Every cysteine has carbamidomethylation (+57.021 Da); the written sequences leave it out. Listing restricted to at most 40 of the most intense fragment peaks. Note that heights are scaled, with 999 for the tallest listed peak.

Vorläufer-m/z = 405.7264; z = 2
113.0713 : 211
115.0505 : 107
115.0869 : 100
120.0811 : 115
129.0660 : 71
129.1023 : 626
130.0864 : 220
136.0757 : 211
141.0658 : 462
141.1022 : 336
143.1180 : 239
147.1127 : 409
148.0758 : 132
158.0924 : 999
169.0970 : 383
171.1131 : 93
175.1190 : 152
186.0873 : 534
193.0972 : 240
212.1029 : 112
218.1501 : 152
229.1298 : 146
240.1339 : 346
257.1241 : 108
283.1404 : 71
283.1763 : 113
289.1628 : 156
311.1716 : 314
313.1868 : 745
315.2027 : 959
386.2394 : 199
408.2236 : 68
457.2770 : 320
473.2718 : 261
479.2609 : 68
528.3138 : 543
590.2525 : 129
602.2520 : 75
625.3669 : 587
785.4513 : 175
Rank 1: NAPAAAPAK (confident, 99%)
Intensity explained: 70%
Backbone bonds with an ion: 7 of 8
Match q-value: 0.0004
Measured neutral mass: 809.438 Da
Annotation: 129.10 (y1-H2O) | 130.09 (y1-NH3) | 141.10 (int(AP-CO)) | 147.11 (y1) | 158.09 (a2) | 169.10 (int(AP)) | 186.09 (b2) | 218.15 (y2) | 240.13 (int(APA)) | 283.14 (b3) | 311.17 (int(APAA)) | 313.19 (y7++) | 315.20 (y3) | 386.24 (y4) | 408.22 (int(PAAAP)) | 457.28 (y5) | 479.26 (int(PAAAPA)) | 528.31 (y6) | 625.37 (y7)

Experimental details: Proteins were cut into peptides with trypsin. Which instrument and fragmentation? Q Exactive and HCD.